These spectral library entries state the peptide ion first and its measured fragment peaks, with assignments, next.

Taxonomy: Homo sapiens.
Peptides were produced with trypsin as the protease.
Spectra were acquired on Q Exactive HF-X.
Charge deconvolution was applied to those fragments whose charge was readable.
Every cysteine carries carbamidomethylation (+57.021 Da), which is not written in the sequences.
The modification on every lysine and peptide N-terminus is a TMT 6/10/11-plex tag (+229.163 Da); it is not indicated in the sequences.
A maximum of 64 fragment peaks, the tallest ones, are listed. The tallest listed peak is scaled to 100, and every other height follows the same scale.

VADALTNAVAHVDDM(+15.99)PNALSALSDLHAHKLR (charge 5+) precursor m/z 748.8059
110.071 7 Imm-H
120.081 4
136.076 4
167.081 3
175.119 4 y1
212.103 5
230.170 8 tag ion
247.196 3
248.181 5
283.140 2 internal PNA
376.275 6
515.303 4 b3
586.340 8 b4
699.424 8 b5
782.462 4 b6-H2O
800.472 5 b6
853.555 2 y5
896.504 2 b7-H2O
985.552 8 b8
990.615 4 y6
1084.619 2 b9
1103.700 11 y7
1142.721 5
1155.657 3 b10
1218.727 3 y8
1255.803 2
1292.717 4 b11
1305.759 10 y9
1313.830 4
1327.838 3
1391.786 3 b12
1418.844 8 y10
1426.869 5
1461.732 6
1478.748 8
1489.880 7 y11
1506.813 2 b13
1558.902 2 y12-H2O
1576.913 33 y12
1579.938 4
1604.820 2 b14-NH3
1621.838 15 b14
1689.998 10 y13
1708.985 4
1761.038 7 y14
1766.007 5
1768.874 18 b15
1885.079 5
1913.069 2
1982.094 7
2051.007 4 b18
2070.291 5
2073.298 2
2075.316 6
2142.362 8
2160.369 14
2227.416 100
2245.286 4
2245.430 61
2516.381 2
2615.450 5
2785.550 5
2991.766 4
2992.537 3
Estimated confidence: 99%

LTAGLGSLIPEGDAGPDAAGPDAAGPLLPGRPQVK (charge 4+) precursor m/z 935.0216
155.082 4 internal GP
199.108 5 internal PE-CO
213.087 12 internal PD
227.103 12 internal PE
230.170 17 tag ion
270.108 12 internal GPD
284.124 22 internal PEG
313.151 4
323.135 4
341.146 12 internal DAGP
343.254 7 b1
355.161 6 internal PDAA
367.161 3
376.276 12 y1
381.141 4
384.187 4
394.172 5
399.151 24 internal PEGD
412.182 10 internal PDAAG
438.162 3
442.193 3
444.302 5 b2
470.188 9 internal PEGDA
473.328 4
483.220 3
515.339 7 b3
527.209 5 internal PEGDAG
572.361 20 b4
685.445 18 b5
700.456 10 y4
721.279 3
739.289 9
742.466 21 b6
801.504 5 a7
810.328 3
811.488 37 b7-H2O
829.498 61 b7
914.587 10 a8
924.572 25 b8-H2O
942.582 61 b8
993.605 9 y7-NH3
1010.631 67 y7
1027.671 5 a9
1055.667 75 b9
1123.716 9 y8
1333.852 30 y10
1390.873 61 y11
1453.804 4 b13
1461.910 31 y12
1532.947 58 y13
1581.867 3 b15
1647.975 5 y14
1694.895 4
1745.027 52 y15
1784.035 3 y16-H2O
1802.048 100 y16
1873.085 43 y17
1944.123 29 y18
2059.149 4 y19
2156.203 29 y20
2213.224 23 y21
2284.261 14 y22
2456.308 6 y24
2682.404 32 y26
Estimated confidence: 99%

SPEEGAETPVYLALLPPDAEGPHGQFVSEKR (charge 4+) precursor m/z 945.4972
136.076 10 Imm-Y
169.133 5 internal PV-CO
175.119 3 y1
197.128 6 internal PV
213.087 2 internal PD
230.170 5 tag ion
249.160 1 internal YL-CO
277.155 3 internal YL
284.124 1 internal PDA
298.176 1 internal TPV
310.140 2 internal PPD
317.202 1 b1
332.197 2
348.192 2 internal YLA
359.212 2
360.191 8 internal PVY
376.275 2
381.177 2 internal PPDA
433.297 2
472.297 1
473.276 2 internal PVYL
510.219 3 internal PPDAE
532.377 4 y2
543.298 1 b3
544.312 2 internal PVYLA
658.361 5
672.341 2 b4
729.362 2 b5
748.452 1 y4
800.398 7 b6
929.442 14 b7
986.460 2
994.468 1
994.588 1 y6
1002.495 2 a8
1012.478 15 b8-H2O
1030.489 39 b8
1109.531 9 b9-H2O
1127.542 3 b9
1179.668 4 y8
1198.612 2 a10
1208.599 4 b10-H2O
1226.610 26 b10
1233.668 3
1371.663 2 b11-H2O
1389.673 14 b11
1413.779 5 y10
1470.800 13 y11
1502.757 4 b12
1573.794 2 b13
1670.881 17 y13
1732.896 2
1734.898 2
1768.887 1 y14-NH3
1785.907 7 y14
1823.901 4
1865.944 2 y15-NH3
1873.017 2
1882.960 22 y15
1891.026 41
1919.981 1
1962.996 10 y16-NH3
1980.013 100 y16
2093.098 5 y17
Estimated confidence: 99%

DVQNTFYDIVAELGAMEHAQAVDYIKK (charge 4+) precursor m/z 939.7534
110.072 15 Imm-H
120.081 36 Imm-F
136.076 24 Imm-Y
171.113 6 internal VA
201.087 5 internal AE
201.124 6
209.104 7 internal HA
230.171 22 tag ion
267.110 5 internal EH
279.098 10 internal YD
300.156 5 internal VAE
311.136 8
345.198 8 b1
371.194 5 internal AELG
376.277 19 y1
424.220 7
426.167 16 internal FYD
444.267 11 b2
444.744 3
498.214 4
526.211 8
553.263 7
572.326 22 b3
597.246 6
597.787 5
686.369 24 b4
733.536 14 y2
759.422 7 a5
769.406 39 b5-H2O
787.417 72 b5
846.621 5 y3
889.462 7
906.490 5 a6
916.475 33 b6-H2O
934.486 51 b6
1009.684 52 y4
1097.550 21 b7
1124.712 22 y5
1128.723 10
1195.554 18 b8-NH3
1212.577 100 b8
1223.780 19 y6
1294.817 24 y7
1325.661 31 b9
1405.854 13 y8-NH3
1422.877 29 y8
1424.730 16 b10
1493.914 44 y9
1495.766 6 b11
1630.973 51 y10
1670.964 4
1742.008 5 y11-H2O
1760.015 17 y11
1863.994 4
1879.011 4
1891.059 18 y12
1962.093 13 y13
2002.098 8 y14-NH3
2019.117 51 y14
2132.197 25 y15
2243.230 4 y16-H2O
2261.242 13 y16
2332.281 27 y17
2431.348 10 y18
Estimated confidence: 99%

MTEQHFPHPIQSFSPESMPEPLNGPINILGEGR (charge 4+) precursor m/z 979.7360
104.053 9 Imm-M
110.071 14 Imm-H
120.081 12 Imm-F
138.055 13
175.119 15 y1
183.149 36 internal PI-CO
199.108 30 internal PE-CO
204.087 11
211.144 17 internal PI
227.103 46 internal PE
230.170 35 tag ion
232.141 19 y2
296.124 19 internal SPE-H2O
297.156 18
314.135 18 internal SPE
324.155 10 internal PEP
325.187 21 internal PLN
376.276 11
418.205 25 y4
473.329 35
531.287 22 y5
644.374 9 y6
686.405 16
701.422 26
719.362 12 b4
757.443 10
758.413 19 y7
781.446 19
849.467 15
856.419 28 b5
886.484 44
891.452 17
964.624 10
968.552 27 y9
970.974 10
985.552 23
1003.488 52 b6
1025.574 48 y10
1105.545 23
1106.032 12
1116.592 17
1139.618 54 y11
1209.604 14 a8
1237.597 71 b8
1332.726 23 y13-NH3
1334.648 10 b9
1349.754 100 y13
1419.743 18 a10
1429.845 21
1447.735 25 b10
1575.789 38 b11
1575.852 34 y15
1644.814 28 b12-H2O
1662.821 15 b12
1791.887 28 b13-H2O
1809.890 17 b13
1867.926 11
1875.943 24
1878.918 91 b14-H2O
1896.927 65 b14
2123.017 23 b16
2192.045 64 b17-H2O
2323.082 14 b18-H2O
2341.094 16 b18
Estimated confidence: 99%

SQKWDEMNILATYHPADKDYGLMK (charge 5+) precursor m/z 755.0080
110.071 10 Imm-H
120.081 2
136.076 3 Imm-Y
157.097 9
199.180 2
230.170 13 tag ion
248.180 2
270.181 4
284.197 2
327.202 8
376.275 6 y1
399.223 2
573.307 2
652.387 2
930.436 2
1001.474 1
1009.645 19
1103.625 3 b5
1124.673 3
1211.717 1
1214.767 2
1232.669 3 b6
1254.724 2
1312.771 2 y7
1363.708 3 b7
1477.751 14 b8
1481.917 5
1498.830 2 y9
1515.872 3
1551.928 2
1562.840 2 a9
1590.834 10 b9
1595.886 19 y10
1595.977 4
1616.919 2
1666.953 2
1703.920 5 b10
1709.057 31
1732.943 2 y11
1774.956 4 b11
1824.085 17
1836.061 4
1857.993 5 b12-H2O
1876.005 1 b12
1937.168 6
1949.147 4
1953.154 2
1976.179 2
1978.322 5
1994.190 36
2034.201 2
2062.231 10
2066.238 4
2072.193 1
2088.210 11
2092.219 4
2106.245 24
2107.274 35
2202.340 2
2220.359 55
2228.323 1
2246.339 48
2263.365 100
2276.299 1
Estimated confidence: 99%